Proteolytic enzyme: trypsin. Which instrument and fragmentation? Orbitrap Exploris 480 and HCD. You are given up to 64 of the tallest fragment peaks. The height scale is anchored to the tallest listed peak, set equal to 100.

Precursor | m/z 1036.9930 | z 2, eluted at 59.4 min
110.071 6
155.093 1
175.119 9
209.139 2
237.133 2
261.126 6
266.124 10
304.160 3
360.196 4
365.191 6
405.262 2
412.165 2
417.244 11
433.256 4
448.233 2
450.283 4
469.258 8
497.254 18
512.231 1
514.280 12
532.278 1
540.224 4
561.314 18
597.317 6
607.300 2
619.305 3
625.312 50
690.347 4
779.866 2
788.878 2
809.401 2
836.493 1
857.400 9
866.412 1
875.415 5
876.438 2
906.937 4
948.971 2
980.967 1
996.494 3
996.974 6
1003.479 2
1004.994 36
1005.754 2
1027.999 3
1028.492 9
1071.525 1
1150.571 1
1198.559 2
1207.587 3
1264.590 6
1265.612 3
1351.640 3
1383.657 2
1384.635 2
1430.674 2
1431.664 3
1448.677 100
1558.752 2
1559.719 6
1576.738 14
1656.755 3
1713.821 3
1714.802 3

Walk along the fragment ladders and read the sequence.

Taking the precursor at m/z 1036.9930 with its charge of 2+, we get a neutral mass of 2071.971 Da.

We read the y series from the C-terminus, starting from water plus a proton (19.018):
y1 175.119: +156.101 = R
y2 304.160: +129.041 = E
y3 417.244: +113.084 = L/I
y4 532.278: +115.034 = D
y5 619.305: +87.027 = S
y6 690.347: +71.042 = A
y8 875.415: +185.068 = a gap consistent with A + N, or G + Q
y9 1003.479: +128.064 = Q
y11 1207.587: +204.108 = a gap consistent with F + G
y12 1264.590: +57.003 = G
y13 1351.640: +87.050 = S
y14 1448.677: +97.037 = P
y15 1576.738: +128.061 = Q
Difference between MH+ and the last y ion: 496.24 = a stretch that the mass alone does not identify

We read the b series from the N-terminus, starting from a proton (1.007):
b2 261.126: +260.119 = a gap consistent with L/I + M(+15.99), or P + Y
b3 360.196: +99.070 = V
b4 497.254: +137.058 = H
b5 625.312: +128.058 = Q
b7 809.401: +184.089 = a gap consistent with P + S
b8 866.412: +57.011 = G
b? 1198.559: +332.147 = a stretch that the mass alone does not identify
b? 1383.657: +185.098 = a gap consistent with A + N, or G + K, or G + Q
b? 1656.755: +273.098 = a gap consistent with C(+57.02) + L/I, or S + W
Last b ion to MH+ minus water: 398.21 = a stretch that the mass alone does not identify

Result: <260.119>VHQPSG<204.108>Q<185.098>ASDLER, incomplete where a mass is shown. I and L are not distinguished.

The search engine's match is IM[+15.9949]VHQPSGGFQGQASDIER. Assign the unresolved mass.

IM[+15.9949] accounts for the 260.119 gap (calc. 260.119).
GF accounts for the 204.108 gap (calc. 204.090).
GQ accounts for the 185.098 gap (calc. 185.080).
Whole peptide: calculated 2071.975 Da, measured 2071.971.

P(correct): 99%
Identified fragments: y14 (1448.677); b5 (625.312); precursor-CH4SO++ (1004.994); b5-CH4SO (561.314); b4 (497.254); y15 (1576.738); y3 (417.244); int. HQ (266.124); y1 (175.119); y16++ (857.400); precursor-NH3++ (1028.492); a4 (469.258); int. VHQ (365.191); b2 (261.126); a5 (597.317); y15-NH3 (1559.719); y12 (1264.590); H immonium (110.071); y8 (875.415); y17++ (906.937); b3 (360.196); b4-CH4SO (433.256); y6 (690.347); y2 (304.160); y14-NH3 (1431.664); y13 (1351.640); y11 (1207.587); y5 (619.305); b16 (1656.755); y16 (1713.821); precursor-H2O++ (1027.999); b5-H2O (607.300); y9 (1003.479); int. VH-CO (209.139); y14-H2O (1430.674); int. VH (237.133); b11 (1198.559); y15++ (788.878); y15-H2O (1558.752); y15-H2O++ (779.866); b7 (809.401); b13 (1383.657); y4 (532.278); y10 (1150.571); b8 (866.412); int. M[+15.9949]VHQ (512.231)